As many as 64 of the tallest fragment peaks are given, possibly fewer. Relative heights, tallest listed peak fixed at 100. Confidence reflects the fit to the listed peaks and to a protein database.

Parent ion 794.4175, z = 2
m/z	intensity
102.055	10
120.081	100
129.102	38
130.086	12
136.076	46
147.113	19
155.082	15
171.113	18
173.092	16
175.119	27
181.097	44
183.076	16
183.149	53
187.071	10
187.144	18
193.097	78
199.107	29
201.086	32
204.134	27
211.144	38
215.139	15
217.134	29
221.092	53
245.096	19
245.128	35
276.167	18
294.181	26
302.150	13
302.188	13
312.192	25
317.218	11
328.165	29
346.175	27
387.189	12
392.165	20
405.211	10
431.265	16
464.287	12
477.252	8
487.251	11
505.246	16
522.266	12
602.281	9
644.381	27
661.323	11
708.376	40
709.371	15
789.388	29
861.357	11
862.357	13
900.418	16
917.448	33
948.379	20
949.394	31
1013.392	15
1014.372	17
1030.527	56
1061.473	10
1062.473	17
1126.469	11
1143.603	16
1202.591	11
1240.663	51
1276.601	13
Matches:
  EAFPILQQQQETR (0.90)
Elemental formula: C69H110N20O23
Theoretical neutral mass: 1586.8053 Da
Cleavages seen: 10 of 12
Fragment matches:
175.119 → y(1)+
276.167 → y(2)+
405.211 → y(3)+
661.323 → y(5)+
789.388 → y(6)+
917.448 → y(7)+
1030.527 → y(8)+
1143.603 → y(9)+
1240.663 → y(10)+
201.086 → b(2)+
900.418 → y(7)-NH3+
183.076 → b(2)-H2O+
102.055 → a(1)+
173.092 → a(2)+
120.081 → immonium F

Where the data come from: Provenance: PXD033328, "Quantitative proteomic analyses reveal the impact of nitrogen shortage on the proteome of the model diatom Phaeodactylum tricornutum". Sample: Phaeodactylum tricornutum. Experimental condition: strain: Pt1 CCMP2561; material: cells; time: 7 days. Protease for the digest: trypsin. Instrument and fragmentation method: Q Exactive HF, HCD.